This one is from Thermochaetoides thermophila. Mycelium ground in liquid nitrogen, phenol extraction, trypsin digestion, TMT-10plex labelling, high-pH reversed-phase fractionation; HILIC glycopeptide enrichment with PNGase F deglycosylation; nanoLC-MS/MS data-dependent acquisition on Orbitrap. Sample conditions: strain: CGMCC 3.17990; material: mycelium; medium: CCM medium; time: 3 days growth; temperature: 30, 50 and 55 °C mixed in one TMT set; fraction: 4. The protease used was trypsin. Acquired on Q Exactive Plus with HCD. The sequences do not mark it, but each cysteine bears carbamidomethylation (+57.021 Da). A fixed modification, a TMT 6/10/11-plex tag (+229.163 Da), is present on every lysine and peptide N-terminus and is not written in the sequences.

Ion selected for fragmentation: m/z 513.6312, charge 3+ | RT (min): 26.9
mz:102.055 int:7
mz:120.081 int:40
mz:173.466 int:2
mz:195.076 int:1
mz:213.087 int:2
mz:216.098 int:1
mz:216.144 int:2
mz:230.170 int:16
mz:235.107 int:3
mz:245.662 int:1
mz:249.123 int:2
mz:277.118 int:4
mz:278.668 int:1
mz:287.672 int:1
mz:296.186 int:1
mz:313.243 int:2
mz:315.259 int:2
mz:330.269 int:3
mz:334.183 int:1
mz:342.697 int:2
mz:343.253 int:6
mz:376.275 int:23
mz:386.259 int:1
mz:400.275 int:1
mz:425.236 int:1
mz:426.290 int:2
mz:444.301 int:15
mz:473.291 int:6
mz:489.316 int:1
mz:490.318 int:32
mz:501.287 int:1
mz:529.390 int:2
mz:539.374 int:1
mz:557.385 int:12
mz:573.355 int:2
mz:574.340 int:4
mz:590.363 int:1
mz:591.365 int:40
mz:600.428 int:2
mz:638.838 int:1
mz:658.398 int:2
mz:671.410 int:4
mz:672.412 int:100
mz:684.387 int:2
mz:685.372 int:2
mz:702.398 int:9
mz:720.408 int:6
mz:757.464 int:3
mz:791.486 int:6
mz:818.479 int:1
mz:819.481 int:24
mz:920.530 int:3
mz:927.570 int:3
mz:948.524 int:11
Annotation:
m/z 376.275: y1 +K
m/z 490.318: y2 +N
m/z 245.662: y2^2
m/z 591.365: y3 +T
m/z 296.186: y3^2
m/z 720.408: y4 +E
m/z 343.253: b1 +L
m/z 444.301: b2 +T
m/z 557.385: b3 +L
m/z 672.412: b4 +D
m/z 819.481: b5 +F
m/z 948.524: b6 +E
m/z 473.291: y2-17
m/z 573.355: y3-18
m/z 574.340: y3-17
m/z 287.672: y3-17^2
m/z 702.398: y4-18
m/z 425.236: y5-18^2
m/z 426.290: b2-18
m/z 539.374: b3-18
m/z 315.259: a1
m/z 529.390: a3
m/z 791.486: a5
m/z 920.530: a6
m/z 216.098: int. TN
m/z 249.123: int. FE-28
m/z 277.118: int. FE
m/z 102.055: immonium E
m/z 120.081: immonium F
m/z 230.170: tag ion
Hits: {"LTLDFETNK": 0.99}
Theoretical neutral mass: 1537.8758 Da
Error: -2.6 ppm
Residues the ladder does not order: none